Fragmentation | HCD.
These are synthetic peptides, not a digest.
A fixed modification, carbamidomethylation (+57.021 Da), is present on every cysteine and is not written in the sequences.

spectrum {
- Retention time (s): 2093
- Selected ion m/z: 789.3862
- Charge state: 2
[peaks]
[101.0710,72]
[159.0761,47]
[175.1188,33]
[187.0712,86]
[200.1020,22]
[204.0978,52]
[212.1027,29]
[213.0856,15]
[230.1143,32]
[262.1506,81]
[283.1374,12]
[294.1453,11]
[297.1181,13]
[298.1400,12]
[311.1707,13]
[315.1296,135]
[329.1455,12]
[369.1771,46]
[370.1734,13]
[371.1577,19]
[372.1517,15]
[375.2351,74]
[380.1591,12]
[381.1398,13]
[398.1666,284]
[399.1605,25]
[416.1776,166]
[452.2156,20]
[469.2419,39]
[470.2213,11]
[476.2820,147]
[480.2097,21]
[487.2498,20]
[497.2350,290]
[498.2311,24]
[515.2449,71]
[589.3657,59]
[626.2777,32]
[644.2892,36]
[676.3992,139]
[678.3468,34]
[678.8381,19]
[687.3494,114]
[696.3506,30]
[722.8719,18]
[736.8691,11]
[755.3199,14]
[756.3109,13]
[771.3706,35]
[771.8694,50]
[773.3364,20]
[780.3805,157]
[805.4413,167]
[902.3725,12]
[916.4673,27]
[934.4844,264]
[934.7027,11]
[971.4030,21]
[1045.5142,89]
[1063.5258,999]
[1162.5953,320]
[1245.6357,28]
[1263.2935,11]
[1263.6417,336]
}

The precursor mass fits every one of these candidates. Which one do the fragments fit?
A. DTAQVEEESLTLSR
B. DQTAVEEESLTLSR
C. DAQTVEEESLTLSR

C. Matching the b and y ions to the spectrum gives 15 for A, 15 for B and 19 for C.

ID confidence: 99%
Ion assignments:
175.1188,y1
262.1506,y2
375.2351,y3
476.2820,y4
589.3657,y5
676.3992,y6
805.4413,y7
934.4844,y8
1063.5258,y9
1162.5953,y10
1263.6417,y11
696.3506,y12++
187.0712,b2
315.1296,b3
416.1776,b4
515.2449,b5
644.2892,b6
773.3364,b7
902.3725,b8
916.4673,y8-H2O
1045.5142,y9-H2O
1245.6357,y11-H2O
687.3494,y12-H2O++
722.8719,y13-H2O++
297.1181,b3-H2O
398.1666,b4-H2O
497.2350,b5-H2O
626.2777,b6-H2O
755.3199,b7-H2O
756.3109,b7-NH3
971.4030,b9-H2O
159.0761,a2
487.2498,a5
780.3805,p-H2O++
200.1020,internal AQ
212.1027,internal QT-H2O
230.1143,internal QT
101.0710,Imm-Q